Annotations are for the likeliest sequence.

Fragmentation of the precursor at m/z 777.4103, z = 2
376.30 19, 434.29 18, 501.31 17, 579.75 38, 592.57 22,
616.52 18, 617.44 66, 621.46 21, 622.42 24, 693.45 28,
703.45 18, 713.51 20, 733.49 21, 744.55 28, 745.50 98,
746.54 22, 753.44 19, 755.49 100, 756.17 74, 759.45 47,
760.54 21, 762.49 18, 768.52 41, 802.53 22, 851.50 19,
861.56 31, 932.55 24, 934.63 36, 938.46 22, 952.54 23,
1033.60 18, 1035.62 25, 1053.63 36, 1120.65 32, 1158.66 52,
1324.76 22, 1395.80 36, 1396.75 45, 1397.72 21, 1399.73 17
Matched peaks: {"501.31": "y5", "703.45": "y7", "861.56": "y9", "932.55": "y10", "1033.60": "y11", "1120.65": "y12", "434.29": "b2", "622.42": "b4", "693.45": "b5", "851.50": "b7", "952.54": "b8", "1053.63": "b9", "762.49": "b6-H2O", "934.63": "b8-H2O", "1035.62": "b9-H2O", "768.52": "prec-H2O²⁺"}
Top hit: (+229.16)-GFSTASATTPTAGR 99%
Modified residues: a TMT 6/10/11-plex tag on the N-terminus
Theoretical neutral mass: 1552.8048 Da
Precursor error: +0.8 ppm
Explained intensity: 32%
Bond coverage: 7 of 13
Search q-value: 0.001
Protein: Keratin, type II cytoskeletal 75 (Krt75, Q8BGZ7)
Residues the ladder does not order: G1-F2, S6-A7, P10-R14

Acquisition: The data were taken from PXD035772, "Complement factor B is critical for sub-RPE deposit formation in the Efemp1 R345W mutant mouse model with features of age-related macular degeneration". The analysed material came from Mus musculus. Cleavage enzyme: trypsin. Spectra were recorded on Orbitrap Fusion Lumos using CID fragmentation. Fragments were measured at unit resolution, so match them within 0.5 m/z.